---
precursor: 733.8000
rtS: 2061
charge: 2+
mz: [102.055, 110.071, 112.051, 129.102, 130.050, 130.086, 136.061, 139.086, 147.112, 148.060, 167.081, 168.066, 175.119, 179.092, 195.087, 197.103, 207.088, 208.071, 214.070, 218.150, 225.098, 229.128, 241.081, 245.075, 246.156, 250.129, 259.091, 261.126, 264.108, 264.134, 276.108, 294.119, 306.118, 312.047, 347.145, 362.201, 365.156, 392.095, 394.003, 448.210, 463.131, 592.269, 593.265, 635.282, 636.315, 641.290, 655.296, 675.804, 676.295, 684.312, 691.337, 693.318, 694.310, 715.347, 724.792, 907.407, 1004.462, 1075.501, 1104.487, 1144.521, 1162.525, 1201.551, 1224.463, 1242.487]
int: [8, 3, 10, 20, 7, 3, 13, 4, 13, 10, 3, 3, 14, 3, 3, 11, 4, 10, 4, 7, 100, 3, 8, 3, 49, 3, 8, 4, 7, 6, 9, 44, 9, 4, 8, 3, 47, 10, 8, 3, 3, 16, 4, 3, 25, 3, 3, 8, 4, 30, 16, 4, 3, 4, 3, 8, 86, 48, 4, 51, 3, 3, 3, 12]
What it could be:
- SHS(+79.97)APSEVGSSDAR (secure, 99%)
Mods: phosphorylation on S3
Precursor mass error: +1.4 ppm
Intensity explained: 65%
Neutral mass: 1465.585 Da
Order taken from the database: S1-H2, S6-E7, G9-S10, S11-D12
Fragment annotation: 225.10: b2, 1004.46: y10, 1144.52: y12-98, 246.16: y2, 1075.50: y11, 365.16: b4-98, 294.12: b3-98, 691.34: y7, 592.27: y6, 175.12: y1, 1242.49: y12, 197.10: a2, 392.10: b3, 907.41: y9, 102.06: immonium E, 207.09: b2-18, 463.13: b4, 110.07: immonium H, 229.13: y2-17, 724.79: parent-18(2+), 641.29: y13-98(2+), 448.21: y4

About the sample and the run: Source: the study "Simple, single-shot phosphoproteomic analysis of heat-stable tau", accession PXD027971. Species in the dataset: Macaca mulatta and Rattus norvegicus. Recorded for this sample: material: dorsolateral prefrontal cortex; time: 15.5 years of age; age group: young; extract: heat-stable fraction, TiO2 phosphopeptide enrichment. Peptides were generated by digestion with trypsin. The experiment used Q Exactive as its mass spectrometer.